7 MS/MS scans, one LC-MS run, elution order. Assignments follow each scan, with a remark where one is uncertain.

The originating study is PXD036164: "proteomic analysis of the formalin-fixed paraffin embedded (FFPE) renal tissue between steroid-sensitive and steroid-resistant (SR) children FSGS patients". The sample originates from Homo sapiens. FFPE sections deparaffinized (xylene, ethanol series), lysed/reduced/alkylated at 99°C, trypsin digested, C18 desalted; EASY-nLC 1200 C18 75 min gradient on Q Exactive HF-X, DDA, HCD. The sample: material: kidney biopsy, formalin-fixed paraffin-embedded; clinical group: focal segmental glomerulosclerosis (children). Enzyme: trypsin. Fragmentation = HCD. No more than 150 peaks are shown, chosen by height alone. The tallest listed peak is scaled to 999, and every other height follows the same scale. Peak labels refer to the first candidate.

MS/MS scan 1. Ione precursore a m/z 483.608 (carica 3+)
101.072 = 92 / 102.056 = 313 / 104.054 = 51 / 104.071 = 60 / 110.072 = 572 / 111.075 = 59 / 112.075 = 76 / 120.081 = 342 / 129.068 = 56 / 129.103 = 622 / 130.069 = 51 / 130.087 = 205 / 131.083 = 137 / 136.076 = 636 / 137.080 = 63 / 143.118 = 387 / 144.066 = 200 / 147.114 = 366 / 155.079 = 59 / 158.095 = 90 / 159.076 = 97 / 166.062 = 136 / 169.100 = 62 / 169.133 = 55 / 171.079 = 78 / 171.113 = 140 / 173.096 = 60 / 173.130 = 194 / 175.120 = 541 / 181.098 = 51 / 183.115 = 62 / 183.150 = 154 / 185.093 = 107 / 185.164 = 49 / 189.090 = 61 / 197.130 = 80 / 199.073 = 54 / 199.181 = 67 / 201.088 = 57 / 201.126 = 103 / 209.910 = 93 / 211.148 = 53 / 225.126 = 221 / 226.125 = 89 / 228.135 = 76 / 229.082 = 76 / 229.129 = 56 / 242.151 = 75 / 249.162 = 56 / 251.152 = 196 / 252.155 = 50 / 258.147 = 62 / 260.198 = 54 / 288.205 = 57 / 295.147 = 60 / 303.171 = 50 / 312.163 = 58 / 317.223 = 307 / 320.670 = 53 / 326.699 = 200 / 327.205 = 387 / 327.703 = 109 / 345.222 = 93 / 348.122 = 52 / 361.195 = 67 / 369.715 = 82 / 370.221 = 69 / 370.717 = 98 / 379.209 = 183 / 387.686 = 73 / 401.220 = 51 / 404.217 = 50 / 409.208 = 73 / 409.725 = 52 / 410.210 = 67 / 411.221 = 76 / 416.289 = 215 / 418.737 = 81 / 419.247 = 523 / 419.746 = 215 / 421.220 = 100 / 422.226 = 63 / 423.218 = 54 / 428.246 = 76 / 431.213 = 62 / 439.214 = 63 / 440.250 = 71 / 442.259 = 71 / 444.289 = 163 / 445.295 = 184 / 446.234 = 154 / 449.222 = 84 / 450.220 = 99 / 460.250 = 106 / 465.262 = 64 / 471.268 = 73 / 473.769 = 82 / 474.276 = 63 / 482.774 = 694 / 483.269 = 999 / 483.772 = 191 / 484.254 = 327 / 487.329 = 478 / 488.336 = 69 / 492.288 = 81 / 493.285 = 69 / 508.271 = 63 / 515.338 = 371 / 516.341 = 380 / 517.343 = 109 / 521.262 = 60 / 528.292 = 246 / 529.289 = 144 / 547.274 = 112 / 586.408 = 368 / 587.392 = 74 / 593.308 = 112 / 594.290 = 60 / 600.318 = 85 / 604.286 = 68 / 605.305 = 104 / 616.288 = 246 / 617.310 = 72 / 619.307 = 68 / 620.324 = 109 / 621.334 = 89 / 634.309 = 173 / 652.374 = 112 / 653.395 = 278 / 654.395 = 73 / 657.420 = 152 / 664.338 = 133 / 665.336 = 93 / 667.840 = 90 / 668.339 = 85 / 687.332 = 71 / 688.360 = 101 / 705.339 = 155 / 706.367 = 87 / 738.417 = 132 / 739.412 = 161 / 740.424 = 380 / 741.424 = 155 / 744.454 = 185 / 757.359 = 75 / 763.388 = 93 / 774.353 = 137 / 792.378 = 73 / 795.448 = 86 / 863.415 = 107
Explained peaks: y1-H2O = 129.10, y1-NH3 = 130.09, y1 = 147.11, b2-H2O = 171.08, b2 = 189.09, y2 = 260.20, y3 = 317.22, b8-H2O^2 = 387.69, y4 = 416.29, b4 = 446.23, y5 = 487.33, y5 M+1 = 488.34, y11-H2O^2 = 493.29, b5 = 547.27, b6-H2O = 616.29, b6 = 634.31, b7-H2O = 687.33, b7 = 705.34, y8 = 744.45, b8 = 792.38, b9 = 863.42
Sequences that fit:
1. TSK(me)DTSASAVAVGLK: 0.70
2. TSKD(me)TSASAVAVGLK: 0.15
3. something unlisted: 0.15
The doubt is over which residue is modified.

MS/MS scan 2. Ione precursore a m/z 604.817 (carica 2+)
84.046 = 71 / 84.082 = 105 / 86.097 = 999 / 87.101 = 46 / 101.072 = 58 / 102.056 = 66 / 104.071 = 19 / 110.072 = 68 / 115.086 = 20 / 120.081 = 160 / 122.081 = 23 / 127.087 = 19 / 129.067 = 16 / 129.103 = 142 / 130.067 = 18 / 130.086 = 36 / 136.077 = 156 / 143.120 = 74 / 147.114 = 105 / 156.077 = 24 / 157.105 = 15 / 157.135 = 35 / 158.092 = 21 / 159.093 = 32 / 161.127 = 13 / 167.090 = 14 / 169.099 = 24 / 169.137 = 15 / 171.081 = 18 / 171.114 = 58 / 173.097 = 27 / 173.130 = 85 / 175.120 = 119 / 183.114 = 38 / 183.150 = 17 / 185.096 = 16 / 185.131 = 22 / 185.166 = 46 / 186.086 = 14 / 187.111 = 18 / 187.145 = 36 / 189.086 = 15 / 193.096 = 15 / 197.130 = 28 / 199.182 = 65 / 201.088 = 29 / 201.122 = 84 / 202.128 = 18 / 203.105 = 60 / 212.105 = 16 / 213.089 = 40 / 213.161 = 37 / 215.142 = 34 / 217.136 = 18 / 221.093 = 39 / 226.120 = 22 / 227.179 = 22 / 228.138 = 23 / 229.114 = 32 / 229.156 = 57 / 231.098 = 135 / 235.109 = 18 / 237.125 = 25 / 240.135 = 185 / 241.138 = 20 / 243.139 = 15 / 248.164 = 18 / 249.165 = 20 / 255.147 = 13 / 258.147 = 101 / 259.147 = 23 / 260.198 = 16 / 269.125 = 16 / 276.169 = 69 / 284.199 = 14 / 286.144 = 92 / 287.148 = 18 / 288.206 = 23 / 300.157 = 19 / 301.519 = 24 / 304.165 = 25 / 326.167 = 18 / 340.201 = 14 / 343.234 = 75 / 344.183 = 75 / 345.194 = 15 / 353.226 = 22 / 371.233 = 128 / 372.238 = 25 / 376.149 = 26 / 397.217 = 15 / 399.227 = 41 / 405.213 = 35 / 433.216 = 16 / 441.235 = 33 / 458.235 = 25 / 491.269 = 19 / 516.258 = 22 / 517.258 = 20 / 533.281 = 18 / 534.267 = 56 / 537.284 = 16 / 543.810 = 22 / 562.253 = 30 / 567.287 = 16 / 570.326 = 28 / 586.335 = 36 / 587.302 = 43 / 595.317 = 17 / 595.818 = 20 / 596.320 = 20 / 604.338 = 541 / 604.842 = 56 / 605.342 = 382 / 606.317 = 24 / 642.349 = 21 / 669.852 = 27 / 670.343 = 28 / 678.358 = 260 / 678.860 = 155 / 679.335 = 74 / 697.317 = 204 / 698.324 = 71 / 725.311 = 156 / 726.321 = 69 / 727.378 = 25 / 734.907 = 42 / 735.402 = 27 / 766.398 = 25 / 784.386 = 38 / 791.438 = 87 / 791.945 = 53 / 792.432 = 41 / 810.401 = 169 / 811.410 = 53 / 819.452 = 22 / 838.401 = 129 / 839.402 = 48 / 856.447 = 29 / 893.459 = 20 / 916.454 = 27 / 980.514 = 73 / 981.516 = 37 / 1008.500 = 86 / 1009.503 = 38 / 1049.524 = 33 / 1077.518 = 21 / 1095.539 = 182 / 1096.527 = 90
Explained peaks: nothing assigned
Sequences that fit: unidentified

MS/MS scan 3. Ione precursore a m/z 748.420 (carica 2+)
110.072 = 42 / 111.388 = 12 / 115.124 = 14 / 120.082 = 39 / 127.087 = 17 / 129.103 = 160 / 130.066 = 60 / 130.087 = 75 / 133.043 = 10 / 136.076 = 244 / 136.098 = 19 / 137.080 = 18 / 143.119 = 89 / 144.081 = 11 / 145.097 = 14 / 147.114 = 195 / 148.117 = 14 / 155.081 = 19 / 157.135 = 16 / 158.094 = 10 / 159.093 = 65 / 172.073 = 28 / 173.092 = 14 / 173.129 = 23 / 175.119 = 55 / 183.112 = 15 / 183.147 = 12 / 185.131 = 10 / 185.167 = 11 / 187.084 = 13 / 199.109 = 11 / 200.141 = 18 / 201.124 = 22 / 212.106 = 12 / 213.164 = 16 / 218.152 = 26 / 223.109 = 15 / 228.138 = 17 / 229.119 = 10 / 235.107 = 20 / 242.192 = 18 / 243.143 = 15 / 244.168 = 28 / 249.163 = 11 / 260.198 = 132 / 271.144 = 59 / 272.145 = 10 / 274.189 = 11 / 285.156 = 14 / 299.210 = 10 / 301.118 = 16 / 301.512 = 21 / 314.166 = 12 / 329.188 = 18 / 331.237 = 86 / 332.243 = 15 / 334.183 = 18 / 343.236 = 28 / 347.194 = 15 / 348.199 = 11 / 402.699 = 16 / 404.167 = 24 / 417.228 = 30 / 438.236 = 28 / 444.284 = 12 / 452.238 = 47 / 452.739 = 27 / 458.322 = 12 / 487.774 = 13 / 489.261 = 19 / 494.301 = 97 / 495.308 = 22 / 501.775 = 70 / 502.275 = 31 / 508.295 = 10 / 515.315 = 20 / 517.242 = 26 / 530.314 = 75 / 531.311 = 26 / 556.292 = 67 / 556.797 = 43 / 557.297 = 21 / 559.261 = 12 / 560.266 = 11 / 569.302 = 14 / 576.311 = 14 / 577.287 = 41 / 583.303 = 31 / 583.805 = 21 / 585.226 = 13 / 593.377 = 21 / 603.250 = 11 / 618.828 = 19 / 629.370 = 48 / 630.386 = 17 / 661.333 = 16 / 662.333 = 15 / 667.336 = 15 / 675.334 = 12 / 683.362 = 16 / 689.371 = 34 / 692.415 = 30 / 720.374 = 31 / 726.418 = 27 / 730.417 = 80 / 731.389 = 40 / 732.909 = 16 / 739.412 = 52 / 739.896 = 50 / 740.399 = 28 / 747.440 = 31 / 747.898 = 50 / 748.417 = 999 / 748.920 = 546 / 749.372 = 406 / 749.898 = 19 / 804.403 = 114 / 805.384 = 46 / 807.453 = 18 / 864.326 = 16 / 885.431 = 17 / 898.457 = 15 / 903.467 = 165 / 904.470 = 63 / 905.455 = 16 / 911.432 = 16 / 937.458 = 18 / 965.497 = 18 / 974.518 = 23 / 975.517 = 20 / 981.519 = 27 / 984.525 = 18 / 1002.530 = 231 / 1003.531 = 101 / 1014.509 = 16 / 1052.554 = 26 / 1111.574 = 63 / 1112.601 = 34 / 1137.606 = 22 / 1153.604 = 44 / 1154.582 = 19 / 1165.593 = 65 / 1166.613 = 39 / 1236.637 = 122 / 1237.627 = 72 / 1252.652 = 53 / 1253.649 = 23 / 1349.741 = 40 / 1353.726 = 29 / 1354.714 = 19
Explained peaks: y1-H2O = 129.10, y1-NH3 = 130.09, Y immonium = 136.08, Y immonium M+1 = 137.08, internal TA-CO = 145.10, y1 = 147.11, y1 M+1 = 148.12, internal TA-H2O = 155.08, internal AL-CO = 157.14, internal TA = 173.09, internal TV-CO = 173.13, internal TV-H2O = 183.11, internal AL = 185.13, internal TV = 201.12, y2 = 260.20, y3 = 331.24, y3 M+1 = 332.24, b7^2 = 402.70, b8^2 = 452.24, b8^2 M+1 = 452.74, y8-H2O^2 = 489.26, y4 = 494.30, y4 M+1 = 495.31, b9^2 = 501.78, b9^2 M+1 = 502.28, b10^2 = 583.30, b10^2 M+1 = 583.81, y5 = 593.38, b11^2 = 618.83, b6 = 689.37, p-H2O^2 = 739.41, p-NH3^2 = 739.90, p-NH3^2 M+1 = 740.40, p^2 = 748.42, p^2 M+1 = 748.92, b7 = 804.40, b8 = 903.47, b8 M+1 = 904.47, b9-H2O = 984.53, b9 = 1002.53, b9 M+1 = 1003.53, a10 = 1137.61, b10 = 1165.59, b11 = 1236.64, b12 = 1349.74
Sequences that fit:
1. KTVTAM(cam)DVVYALK: 0.65
2. something unlisted: 0.35

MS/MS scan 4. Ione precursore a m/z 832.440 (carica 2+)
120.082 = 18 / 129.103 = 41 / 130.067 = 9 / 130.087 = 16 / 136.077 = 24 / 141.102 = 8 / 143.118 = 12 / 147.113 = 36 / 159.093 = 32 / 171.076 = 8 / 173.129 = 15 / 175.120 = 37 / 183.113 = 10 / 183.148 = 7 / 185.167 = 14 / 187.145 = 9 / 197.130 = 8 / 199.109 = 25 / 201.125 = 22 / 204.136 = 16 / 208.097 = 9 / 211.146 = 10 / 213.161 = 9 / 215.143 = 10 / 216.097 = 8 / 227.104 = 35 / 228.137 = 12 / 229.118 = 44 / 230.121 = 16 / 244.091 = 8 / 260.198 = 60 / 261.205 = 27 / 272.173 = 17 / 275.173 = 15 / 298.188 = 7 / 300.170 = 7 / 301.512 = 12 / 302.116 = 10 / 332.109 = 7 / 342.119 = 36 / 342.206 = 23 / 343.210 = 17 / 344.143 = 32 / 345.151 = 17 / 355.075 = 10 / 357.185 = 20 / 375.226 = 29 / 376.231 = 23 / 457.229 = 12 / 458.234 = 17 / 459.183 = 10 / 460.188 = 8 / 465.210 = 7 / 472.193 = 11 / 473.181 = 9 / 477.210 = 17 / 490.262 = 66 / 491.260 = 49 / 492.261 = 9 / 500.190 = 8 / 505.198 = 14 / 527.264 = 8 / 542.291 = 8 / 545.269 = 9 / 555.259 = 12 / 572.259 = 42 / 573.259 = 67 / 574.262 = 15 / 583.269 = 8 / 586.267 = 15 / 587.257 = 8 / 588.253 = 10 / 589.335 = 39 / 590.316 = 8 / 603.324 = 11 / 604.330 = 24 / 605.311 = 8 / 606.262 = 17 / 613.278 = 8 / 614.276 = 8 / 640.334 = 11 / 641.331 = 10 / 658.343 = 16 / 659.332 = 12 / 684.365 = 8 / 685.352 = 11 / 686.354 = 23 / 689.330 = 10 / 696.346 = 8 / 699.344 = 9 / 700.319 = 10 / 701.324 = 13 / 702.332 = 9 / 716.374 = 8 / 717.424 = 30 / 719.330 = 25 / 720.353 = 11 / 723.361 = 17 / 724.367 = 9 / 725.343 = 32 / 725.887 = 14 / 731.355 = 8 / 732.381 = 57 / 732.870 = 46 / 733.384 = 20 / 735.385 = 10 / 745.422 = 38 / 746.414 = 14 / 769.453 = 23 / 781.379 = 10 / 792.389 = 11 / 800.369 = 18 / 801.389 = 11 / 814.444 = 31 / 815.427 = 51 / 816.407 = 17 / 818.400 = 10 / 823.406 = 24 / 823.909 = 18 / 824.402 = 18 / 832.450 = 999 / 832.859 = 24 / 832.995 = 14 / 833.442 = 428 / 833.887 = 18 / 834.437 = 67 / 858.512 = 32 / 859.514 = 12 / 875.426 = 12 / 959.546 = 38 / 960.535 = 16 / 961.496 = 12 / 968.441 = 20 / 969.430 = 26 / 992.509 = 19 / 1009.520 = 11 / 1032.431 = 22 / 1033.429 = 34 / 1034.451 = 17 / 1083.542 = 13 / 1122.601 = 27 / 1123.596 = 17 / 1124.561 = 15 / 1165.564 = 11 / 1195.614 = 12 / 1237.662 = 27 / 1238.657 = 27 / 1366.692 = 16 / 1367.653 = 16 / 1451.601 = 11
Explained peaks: y1-H2O = 129.10, y1-NH3 = 130.09, Y immonium = 136.08, y1 = 147.11, a2 = 173.13, b2-H2O = 183.11, b2 = 201.13, y2 = 204.14, y3 = 275.17, y5 = 490.26, internal PEDY = 505.20, y6 = 589.34, b12-H2O^2 = 686.35, internal PEDYTL = 719.33, y13-H2O^2 = 723.36, y13^2 = 732.38, y7 = 745.42, y8 = 858.51, y8 M+1 = 859.51, y9 = 959.55, y11 = 1237.66, y11 M+1 = 1238.66, y12 = 1366.69
Sequences that fit:
1. LSPEDYTLK(fo)VSQAGK: 0.90
Backbone bonds with an ion: 11 of 14
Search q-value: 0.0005
Residues the ladder does not order: L1-S2, D5-Y6, S11-Q12

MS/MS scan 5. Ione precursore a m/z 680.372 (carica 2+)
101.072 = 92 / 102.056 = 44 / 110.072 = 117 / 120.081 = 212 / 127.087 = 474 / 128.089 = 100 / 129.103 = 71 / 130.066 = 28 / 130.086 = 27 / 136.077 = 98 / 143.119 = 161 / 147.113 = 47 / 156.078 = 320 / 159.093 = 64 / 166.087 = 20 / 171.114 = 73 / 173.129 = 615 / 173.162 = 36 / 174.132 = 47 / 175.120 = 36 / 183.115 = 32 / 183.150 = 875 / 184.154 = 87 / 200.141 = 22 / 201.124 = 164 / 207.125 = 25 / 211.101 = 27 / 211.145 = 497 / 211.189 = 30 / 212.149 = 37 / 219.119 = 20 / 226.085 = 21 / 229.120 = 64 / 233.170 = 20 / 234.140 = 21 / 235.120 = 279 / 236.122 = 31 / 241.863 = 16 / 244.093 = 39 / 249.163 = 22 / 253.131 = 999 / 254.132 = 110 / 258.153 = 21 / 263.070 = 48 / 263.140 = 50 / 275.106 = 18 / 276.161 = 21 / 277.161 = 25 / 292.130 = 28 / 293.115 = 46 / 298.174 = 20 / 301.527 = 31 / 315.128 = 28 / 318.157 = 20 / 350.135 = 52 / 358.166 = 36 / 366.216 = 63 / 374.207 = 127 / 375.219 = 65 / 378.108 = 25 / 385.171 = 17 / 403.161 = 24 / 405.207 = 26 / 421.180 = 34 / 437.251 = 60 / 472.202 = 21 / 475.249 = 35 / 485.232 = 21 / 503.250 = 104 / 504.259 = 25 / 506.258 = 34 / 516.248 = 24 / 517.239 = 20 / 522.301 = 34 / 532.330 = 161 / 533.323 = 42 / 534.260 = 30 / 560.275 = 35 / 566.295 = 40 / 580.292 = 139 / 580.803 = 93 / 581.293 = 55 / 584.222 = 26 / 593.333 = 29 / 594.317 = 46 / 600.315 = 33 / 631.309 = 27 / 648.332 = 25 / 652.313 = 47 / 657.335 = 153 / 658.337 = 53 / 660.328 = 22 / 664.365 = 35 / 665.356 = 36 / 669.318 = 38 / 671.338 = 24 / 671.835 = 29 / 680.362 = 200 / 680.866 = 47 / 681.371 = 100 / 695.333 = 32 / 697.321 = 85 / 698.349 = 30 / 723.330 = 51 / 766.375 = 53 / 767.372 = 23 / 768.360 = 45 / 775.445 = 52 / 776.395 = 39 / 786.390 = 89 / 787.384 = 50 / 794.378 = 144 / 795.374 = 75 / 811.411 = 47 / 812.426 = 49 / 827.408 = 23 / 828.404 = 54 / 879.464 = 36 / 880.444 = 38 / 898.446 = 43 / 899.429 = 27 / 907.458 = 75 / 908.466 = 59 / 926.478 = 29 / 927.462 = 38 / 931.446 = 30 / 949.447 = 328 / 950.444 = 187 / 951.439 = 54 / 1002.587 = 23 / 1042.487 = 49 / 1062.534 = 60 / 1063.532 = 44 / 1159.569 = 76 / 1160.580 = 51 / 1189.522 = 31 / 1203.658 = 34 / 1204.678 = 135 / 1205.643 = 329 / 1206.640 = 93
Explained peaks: nothing assigned
Sequences that fit: none found

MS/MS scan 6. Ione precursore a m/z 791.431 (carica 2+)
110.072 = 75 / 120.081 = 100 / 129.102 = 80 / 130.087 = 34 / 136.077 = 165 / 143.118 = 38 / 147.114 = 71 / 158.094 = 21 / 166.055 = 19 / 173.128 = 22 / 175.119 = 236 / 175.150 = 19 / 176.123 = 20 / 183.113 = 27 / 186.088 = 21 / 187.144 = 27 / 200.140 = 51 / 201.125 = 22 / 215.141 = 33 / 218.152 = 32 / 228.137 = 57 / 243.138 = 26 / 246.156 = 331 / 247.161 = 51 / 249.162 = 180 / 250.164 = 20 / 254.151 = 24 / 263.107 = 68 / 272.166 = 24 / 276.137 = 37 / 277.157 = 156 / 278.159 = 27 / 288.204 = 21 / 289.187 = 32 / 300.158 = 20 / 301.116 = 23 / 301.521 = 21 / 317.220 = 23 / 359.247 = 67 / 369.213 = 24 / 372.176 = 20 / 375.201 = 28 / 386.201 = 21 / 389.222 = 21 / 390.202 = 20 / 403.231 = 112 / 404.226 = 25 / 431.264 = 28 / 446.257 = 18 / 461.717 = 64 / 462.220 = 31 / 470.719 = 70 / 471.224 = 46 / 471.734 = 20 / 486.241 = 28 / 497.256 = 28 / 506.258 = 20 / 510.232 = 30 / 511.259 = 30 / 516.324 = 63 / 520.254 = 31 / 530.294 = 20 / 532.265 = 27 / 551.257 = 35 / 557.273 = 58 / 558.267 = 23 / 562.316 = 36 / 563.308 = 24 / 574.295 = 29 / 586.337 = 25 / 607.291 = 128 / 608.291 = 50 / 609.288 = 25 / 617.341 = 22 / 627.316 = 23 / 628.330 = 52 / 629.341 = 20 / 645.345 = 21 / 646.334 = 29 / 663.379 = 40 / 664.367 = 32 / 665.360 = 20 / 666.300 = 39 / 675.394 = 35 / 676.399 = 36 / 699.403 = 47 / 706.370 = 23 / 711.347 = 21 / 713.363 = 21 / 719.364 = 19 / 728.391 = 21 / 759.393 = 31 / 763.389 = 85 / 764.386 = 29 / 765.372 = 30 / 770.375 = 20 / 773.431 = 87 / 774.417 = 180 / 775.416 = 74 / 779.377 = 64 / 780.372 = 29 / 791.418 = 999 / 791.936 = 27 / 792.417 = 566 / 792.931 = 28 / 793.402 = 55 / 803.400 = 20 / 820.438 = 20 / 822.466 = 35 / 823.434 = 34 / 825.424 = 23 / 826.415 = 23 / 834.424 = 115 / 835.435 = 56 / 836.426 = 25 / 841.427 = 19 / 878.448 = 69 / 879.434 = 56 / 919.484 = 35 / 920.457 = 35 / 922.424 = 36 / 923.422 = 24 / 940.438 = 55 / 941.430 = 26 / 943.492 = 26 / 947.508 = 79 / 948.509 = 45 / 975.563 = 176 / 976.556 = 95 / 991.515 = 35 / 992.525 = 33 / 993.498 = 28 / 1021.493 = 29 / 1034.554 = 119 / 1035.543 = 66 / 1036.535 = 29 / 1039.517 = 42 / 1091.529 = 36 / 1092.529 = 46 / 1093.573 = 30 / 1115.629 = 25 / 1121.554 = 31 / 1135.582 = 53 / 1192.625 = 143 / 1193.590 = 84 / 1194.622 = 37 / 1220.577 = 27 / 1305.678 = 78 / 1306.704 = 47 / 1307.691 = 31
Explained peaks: Y immonium = 136.08, y1-NH3 = 158.09, y1 = 175.12, y1 M+1 = 176.12, y2 = 246.16, y2 M+1 = 247.16, a2 = 249.16, a2 M+1 = 250.16, b2 = 277.16, b2 M+1 = 278.16, y3 = 359.25, y4 = 510.23, b5-H2O = 530.29, y5 = 607.29, y5 M+1 = 608.29, b6-H2O = 617.34, y6 = 763.39, y6 M+1 = 764.39, y7 = 834.42, y8 = 947.51, y8 M+1 = 948.51, b9 = 975.56, y9 = 1034.55, y10 = 1135.58, y11 = 1192.63, y12 = 1305.68
Sequences that fit:
1. YLLGTSLARPC(triox)IAR: 0.90
Backbone bonds with an ion: 12 of 13
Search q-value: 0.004
Residues the ladder does not order: Y1-L2

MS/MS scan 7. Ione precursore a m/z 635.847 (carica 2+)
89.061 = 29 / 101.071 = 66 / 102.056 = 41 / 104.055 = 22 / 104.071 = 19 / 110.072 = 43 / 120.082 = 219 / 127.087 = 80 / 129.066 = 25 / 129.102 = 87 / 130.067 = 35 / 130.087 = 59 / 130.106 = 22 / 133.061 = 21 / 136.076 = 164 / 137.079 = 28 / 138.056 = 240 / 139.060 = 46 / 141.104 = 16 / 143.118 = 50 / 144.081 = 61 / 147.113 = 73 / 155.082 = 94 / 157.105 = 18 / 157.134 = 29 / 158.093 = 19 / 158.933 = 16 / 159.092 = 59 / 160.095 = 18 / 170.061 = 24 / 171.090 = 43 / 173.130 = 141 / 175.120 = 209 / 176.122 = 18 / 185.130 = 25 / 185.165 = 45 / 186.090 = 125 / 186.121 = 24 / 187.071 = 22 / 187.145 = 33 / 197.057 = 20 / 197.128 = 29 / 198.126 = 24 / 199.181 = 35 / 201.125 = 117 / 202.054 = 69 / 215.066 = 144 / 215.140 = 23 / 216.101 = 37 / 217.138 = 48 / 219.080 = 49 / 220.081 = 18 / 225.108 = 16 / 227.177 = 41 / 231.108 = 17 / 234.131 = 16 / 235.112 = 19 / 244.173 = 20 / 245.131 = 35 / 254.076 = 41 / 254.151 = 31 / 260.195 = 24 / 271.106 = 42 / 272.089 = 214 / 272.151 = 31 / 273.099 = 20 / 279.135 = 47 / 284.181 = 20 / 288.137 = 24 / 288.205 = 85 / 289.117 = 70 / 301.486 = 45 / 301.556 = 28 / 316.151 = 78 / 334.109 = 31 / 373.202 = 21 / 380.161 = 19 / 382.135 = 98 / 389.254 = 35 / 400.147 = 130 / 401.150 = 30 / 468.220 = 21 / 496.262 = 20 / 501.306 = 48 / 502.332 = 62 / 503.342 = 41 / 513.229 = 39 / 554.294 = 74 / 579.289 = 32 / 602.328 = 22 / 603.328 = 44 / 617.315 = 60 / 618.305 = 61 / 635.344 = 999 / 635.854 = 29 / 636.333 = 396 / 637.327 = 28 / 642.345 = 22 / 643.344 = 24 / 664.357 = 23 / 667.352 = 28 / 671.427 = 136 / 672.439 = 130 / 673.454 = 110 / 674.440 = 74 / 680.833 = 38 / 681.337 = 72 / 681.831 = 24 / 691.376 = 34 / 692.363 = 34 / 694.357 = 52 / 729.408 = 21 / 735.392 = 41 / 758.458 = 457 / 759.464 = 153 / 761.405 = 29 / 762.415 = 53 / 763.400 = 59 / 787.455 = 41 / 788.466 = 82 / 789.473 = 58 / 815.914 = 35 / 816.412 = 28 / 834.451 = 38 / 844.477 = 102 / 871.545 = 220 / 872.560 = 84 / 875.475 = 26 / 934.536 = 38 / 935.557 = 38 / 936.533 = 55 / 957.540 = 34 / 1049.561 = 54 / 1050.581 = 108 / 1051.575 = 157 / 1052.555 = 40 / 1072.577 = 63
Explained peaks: Q immonium = 101.07, y1-NH3 = 158.09, y1 = 175.12, y1 M+1 = 176.12, a2 = 187.07, b2-H2O = 197.06, b2 = 215.07, b3-H2O = 254.08, b3 = 272.09, y2 = 288.21, b4-H2O = 382.14, b4 = 400.15, b4 M+1 = 401.15, y4 = 501.31, b5 = 513.23, y6 = 671.43, y7 = 758.46, y7 M+1 = 759.46, y8 = 871.55
Sequences that fit:
1. (fo)-DAGQISGLNVLR: 0.80
2. something unlisted: 0.20